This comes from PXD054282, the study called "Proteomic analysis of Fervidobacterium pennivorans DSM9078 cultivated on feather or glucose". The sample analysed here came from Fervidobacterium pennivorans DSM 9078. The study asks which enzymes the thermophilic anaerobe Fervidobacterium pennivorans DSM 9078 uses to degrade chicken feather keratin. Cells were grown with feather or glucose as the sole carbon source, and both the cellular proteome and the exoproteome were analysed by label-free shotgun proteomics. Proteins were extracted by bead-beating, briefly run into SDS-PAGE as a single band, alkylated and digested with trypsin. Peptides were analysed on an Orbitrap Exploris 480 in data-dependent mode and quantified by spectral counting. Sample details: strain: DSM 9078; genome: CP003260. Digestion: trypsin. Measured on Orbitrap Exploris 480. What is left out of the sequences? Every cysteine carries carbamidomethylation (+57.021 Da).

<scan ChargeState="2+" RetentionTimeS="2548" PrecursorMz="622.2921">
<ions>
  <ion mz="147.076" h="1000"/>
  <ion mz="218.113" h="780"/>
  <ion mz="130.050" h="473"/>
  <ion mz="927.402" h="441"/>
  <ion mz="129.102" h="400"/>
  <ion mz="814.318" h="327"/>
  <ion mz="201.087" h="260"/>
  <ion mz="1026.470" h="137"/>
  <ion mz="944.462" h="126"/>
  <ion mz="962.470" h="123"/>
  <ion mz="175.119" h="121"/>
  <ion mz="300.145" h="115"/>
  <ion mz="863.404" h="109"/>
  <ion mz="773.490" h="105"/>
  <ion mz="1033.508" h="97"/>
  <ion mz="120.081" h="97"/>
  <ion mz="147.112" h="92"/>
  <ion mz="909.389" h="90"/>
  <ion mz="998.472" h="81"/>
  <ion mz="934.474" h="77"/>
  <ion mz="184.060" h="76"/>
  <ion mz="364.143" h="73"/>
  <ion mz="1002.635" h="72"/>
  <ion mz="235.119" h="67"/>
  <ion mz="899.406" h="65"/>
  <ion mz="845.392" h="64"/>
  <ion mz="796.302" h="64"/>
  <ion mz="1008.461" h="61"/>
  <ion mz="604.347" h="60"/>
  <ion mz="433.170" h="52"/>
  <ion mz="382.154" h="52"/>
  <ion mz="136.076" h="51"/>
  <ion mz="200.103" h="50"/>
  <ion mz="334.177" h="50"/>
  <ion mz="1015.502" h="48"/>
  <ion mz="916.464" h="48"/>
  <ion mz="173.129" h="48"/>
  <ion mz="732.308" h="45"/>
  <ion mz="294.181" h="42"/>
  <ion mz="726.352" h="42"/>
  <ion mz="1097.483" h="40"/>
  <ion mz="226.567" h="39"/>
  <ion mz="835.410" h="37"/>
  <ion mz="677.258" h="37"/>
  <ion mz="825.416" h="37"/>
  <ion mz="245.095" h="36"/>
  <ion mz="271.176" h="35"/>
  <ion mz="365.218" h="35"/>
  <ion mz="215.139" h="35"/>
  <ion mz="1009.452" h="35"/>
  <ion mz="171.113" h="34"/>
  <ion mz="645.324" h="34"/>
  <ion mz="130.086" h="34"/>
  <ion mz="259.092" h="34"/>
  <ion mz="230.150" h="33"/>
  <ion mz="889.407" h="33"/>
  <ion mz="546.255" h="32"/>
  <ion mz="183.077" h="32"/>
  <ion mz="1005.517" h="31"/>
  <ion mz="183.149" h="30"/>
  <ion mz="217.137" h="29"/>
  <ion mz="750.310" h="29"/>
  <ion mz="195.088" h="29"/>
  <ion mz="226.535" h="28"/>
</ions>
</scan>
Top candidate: HPM[+15.9949]PYGDLVAQ, probability 99%
Modifications: oxidation on M3 | Elemental formula: C55H82N14O17S | Precursor error: -0.5 ppm | Protein match: GTPase (Ferpe_0985, H9UC52) | Precursor neutral mass: 1242.570 Da | Order taken from the database: H1-P2, P4-D7
Interpreted peaks:
147.076: y1
218.113: y2
235.119: b2
382.154: b3
814.318: b7
927.402: b8
1026.470: b9
130.050: y1-NH3
200.103: y2-H2O
201.087: y2-NH3
364.143: b3-H2O
796.302: b7-H2O
863.404: b8-CH4SO
909.389: b8-H2O
962.470: b9-CH4SO
1008.461: b9-H2O
1033.508: b10-CH4SO
899.406: a8
998.472: a9
171.113: internal-VA
245.095: internal-PM[+15.9949]
433.170: internal-PYGD
546.255: internal-PYGDL
645.324: internal-PYGDLV
677.258: internal-PM[+15.9949]PYGD
136.076: imm. Y